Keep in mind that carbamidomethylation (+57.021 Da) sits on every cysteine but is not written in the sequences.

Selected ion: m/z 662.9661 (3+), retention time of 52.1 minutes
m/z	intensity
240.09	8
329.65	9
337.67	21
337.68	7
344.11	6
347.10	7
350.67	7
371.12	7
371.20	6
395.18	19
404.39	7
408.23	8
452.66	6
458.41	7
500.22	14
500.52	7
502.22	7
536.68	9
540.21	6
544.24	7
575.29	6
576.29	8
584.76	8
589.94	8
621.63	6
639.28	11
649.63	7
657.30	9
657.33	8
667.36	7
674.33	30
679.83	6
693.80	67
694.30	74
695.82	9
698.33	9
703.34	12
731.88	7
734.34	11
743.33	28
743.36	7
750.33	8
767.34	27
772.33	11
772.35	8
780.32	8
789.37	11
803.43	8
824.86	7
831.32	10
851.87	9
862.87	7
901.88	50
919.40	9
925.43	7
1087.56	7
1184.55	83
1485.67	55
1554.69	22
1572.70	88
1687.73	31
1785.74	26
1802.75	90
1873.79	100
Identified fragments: 674.33 = y5 | 337.67 = y5^2+ | 789.37 = y6 +D | 395.18 = y6^2+ | 1184.55 = y9 +TFF | 693.80 = y11^2+ +SD | 1485.67 = y12 +V | 743.33 = y12^2+ | 1572.70 = y13 +S | 1687.73 = y14 +D | 1802.75 = y15 +D | 901.88 = y15^2+ | 1873.79 = y16 +A | 502.22 = b5 | 772.33 = y6-17 | 919.40 = y7-17 | 734.34 = y12-18^2+ | 1554.69 = y13-18 | 1785.74 = y15-17 | 500.22 = internal-DNRN | 694.30 = y11^2+ iso1
First choice: LADDSVSDTFFDNRNDR (99%)
Calculated mass: 1985.8715 Da
Precursor mass error: +2.5 ppm
Intensity explained: 71%
Backbone bonds with an ion: 9 of 16
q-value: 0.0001
Neutral mass: 1985.876 Da
Order not fixed by the main ion series: S7-D8, T9-F11, N13-R17

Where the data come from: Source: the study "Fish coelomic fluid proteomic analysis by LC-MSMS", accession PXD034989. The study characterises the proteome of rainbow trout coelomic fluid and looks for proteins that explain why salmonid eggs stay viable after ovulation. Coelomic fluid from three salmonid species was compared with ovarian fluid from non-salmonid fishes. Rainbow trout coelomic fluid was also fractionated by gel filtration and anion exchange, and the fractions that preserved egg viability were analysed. Proteolytic enzyme: trypsin. Measurements were performed with timsTOF Pro as the instrument.